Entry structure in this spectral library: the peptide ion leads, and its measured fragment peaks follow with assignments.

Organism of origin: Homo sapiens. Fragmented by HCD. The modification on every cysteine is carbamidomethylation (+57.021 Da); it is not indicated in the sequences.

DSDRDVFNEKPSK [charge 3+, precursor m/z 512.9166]
120.082	100	imm F
129.103	52	y1-H2O
130.087	14	y1-NH3
147.113	18	y1
157.098	4	y3-H2O++
175.072	12	a2
185.093	8	int PS
203.067	5	b2
203.104	8	?
216.135	8	y2-H2O
226.084	4	int NE-H2O
226.120	4	?
226.156	5	int KP
234.146	16	y2
240.135	11	?
244.094	10	int NE
262.120	8	int FN
295.116	5	b5++
295.178	5	?
313.188	19	y3-H2O
321.647	10	?
330.653	30	?
331.199	81	y3
337.153	9	?
346.141	6	?
355.163	7	?
358.211	4	?
387.166	4	int DRD
404.189	9	?
441.284	6	y4-H2O
458.237	4	?
459.295	19	y4
474.195	17	b4
474.574	4	y12+++
517.237	5	?
570.327	9	y5-H2O
571.214	8	b5-H2O
572.205	4	?
573.268	9	?
588.338	21	y5
589.224	96	b5
613.375	8	?
659.325	4	y11-NH3++
660.297	25	a6
667.843	4	y11++
670.284	6	b6-H2O
671.276	4	?
684.373	4	y6-H2O
685.354	22	y6-NH3
688.292	96	b6
702.382	32	y6
807.367	12	a7
826.476	8	?
832.419	4	y7-NH3
835.361	27	b7
849.456	7	y7
850.448	5	?
913.511	7	?
949.406	12	b8
1050.447	6	a9
1061.423	5	b9-NH3
1078.457	11	b9
1095.468	4	?
1206.551	4	b10
Match confidence: 0.99